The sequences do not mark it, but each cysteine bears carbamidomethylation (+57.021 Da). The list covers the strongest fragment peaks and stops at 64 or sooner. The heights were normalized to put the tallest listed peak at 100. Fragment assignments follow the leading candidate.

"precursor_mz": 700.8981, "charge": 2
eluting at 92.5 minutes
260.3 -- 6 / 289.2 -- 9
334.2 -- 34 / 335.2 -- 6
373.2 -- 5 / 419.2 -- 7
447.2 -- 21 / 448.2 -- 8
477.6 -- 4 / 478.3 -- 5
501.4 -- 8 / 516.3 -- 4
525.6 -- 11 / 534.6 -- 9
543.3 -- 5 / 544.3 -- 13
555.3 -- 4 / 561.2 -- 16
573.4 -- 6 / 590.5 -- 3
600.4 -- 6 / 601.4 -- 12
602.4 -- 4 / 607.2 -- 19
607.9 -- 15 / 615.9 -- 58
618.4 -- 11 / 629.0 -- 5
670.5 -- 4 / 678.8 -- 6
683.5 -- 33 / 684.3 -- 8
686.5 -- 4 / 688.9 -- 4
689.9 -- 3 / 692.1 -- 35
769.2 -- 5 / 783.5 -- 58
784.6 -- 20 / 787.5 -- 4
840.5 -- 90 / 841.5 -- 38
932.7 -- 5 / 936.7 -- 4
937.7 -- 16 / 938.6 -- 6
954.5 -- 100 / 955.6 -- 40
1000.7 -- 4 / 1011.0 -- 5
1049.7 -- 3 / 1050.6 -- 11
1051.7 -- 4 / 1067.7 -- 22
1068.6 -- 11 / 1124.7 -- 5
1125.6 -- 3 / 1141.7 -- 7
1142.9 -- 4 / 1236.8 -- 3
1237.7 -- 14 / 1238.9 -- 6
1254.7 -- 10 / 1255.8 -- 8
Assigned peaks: 954.5 is y9, 840.5 is y8, 615.9 is y11²⁺, 783.5 is y7, 955.6 is y9 iso1, 841.5 is y8 iso1, 692.1 is precursor-H2O²⁺, 334.2 is b3, 1067.7 is y10, 447.2 is b4, 784.6 is y7 iso1, 561.2 is b5, 1237.7 is b12-NH3, 544.3 is b5-NH3, 601.4 is b6-NH3, 618.4 is b6, 1050.6 is y10-NH3, 1068.6 is y10 iso1, 1254.7 is b12, 534.6 is y10²⁺, 501.4 is y4, 1255.8 is b12 iso1, 448.2 is b4 iso1, 419.2 is a4, 1141.7 is b11, 260.3 is y2, 1238.9 is b12-NH3 iso1, 600.4 is b6-H2O, 1124.7 is b11-NH3, 373.2 is y3, 543.3 is b5-H2O, 1051.7 is y10-NH3 iso1, 602.4 is b6-NH3 iso1, 686.5 is y6, 1236.8 is b12-H2O, 1049.7 is y10-H2O, 1125.6 is b11-NH3 iso1
Rank 1: GLYINGPANQLLK - weak / GLYINGPANQLIK - weak
These differ only by I and L, which have the same mass.
Neutral mass: 1399.782 Da

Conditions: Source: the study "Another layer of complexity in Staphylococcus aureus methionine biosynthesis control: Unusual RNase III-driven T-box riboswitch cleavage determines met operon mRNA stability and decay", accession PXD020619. The sample was taken from Staphylococcus aureus subsp. aureus str. Newman. enzyme=trypsin. Fragmentation by CID. Low-resolution MS/MS; allow 0.5 m/z on fragment masses.